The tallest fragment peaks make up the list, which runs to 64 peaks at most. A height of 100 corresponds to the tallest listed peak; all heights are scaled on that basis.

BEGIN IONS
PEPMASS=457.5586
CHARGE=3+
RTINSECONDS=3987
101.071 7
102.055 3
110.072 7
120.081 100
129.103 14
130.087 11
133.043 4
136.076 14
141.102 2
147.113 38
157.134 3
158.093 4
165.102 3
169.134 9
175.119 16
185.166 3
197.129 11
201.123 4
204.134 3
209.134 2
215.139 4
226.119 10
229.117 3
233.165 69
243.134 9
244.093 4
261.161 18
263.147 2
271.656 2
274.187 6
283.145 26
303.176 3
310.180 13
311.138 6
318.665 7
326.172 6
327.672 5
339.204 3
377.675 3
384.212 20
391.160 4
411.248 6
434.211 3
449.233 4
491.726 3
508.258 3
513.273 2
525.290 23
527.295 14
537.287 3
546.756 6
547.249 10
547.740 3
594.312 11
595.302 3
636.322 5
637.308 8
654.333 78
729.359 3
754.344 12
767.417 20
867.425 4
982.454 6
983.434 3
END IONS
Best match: IFQDIC(cam)GPHQR (near certain)
Explained intensity: 40%
Cleavages seen: 8 of 10
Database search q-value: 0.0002
From protein: Interferon regulatory factor 8 (IRF8, Q90871)
Taxon: Gallus gallus
Annotation:
- y1, 175.119
- y2, 303.176
- y4, 537.287
- y5, 594.312
- y6, 754.344
- y6^2, 377.675
- y7, 867.425
- y8, 982.454
- y8^2, 491.726
- b2, 261.161
- y1-17, 158.093
- y9-18^2, 546.756
- y9-17^2, 547.249
- a2, 233.165
- int. FQD, 391.160
- Imm-Q, 101.071
- Imm-H, 110.072
- Imm-F, 120.081
- Imm-C(cam), 133.043

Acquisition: The sample was digested using trypsin. The instrument was Q Exactive, and the fragmentation method was HCD.